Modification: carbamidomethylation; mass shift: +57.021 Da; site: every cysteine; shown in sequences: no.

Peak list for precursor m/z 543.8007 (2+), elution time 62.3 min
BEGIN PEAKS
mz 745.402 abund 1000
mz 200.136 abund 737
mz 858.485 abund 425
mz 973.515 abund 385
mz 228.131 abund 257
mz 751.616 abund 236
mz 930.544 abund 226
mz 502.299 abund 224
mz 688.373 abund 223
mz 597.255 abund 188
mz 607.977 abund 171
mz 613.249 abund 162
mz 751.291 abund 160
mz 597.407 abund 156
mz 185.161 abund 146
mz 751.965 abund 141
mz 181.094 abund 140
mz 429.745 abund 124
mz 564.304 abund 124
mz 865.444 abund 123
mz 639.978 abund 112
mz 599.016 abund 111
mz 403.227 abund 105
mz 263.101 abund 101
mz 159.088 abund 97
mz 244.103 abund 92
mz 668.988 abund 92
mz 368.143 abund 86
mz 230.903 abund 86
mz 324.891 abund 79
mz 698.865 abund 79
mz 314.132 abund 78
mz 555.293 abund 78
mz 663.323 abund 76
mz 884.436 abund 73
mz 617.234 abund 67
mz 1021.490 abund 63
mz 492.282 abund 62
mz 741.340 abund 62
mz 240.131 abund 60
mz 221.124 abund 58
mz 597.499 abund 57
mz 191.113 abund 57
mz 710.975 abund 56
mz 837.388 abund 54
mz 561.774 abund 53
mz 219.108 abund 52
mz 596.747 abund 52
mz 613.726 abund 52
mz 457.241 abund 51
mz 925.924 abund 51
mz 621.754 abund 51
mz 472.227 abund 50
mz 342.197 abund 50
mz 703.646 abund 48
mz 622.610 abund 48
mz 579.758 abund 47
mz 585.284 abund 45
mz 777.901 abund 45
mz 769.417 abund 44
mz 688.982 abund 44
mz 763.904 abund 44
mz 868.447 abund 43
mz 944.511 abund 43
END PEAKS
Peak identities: 403.227 y3, 502.299 y4, 688.373 y5, 745.402 y6, 858.485 y7, 429.745 y7++, 973.515 y8, 342.197 b3
Top hit: IDIGWVVER
Confidence: very strong, 99%
Mass error: -0.1 ppm | Share of listed intensity explained: 31% | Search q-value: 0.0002 | Protein: DNA-directed RNA polymerase subunit Rpo1N (rpo1N, A0A1R4A8L9) | Organism: Cuniculiplasma divulgatum | Observed mass: 1085.587 Da | Stretches of unproven order: V7-R9

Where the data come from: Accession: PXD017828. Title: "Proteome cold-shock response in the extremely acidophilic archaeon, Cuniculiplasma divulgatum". Biological source: Cuniculiplasma divulgatum. The study asks how the acidophilic archaeon Cuniculiplasma divulgatum responds to a short cold shock. Triplicate exponential cultures grown at 37 °C were split; one half was placed at 0 °C for 3 h while the other half stayed at 37 °C, and intracellular proteomes were compared by label-free quantification. Experimental condition: strain: S5 (JCM 30642T); material: cells; medium: modified DSMZ medium 88. For digestion, trypsin was used.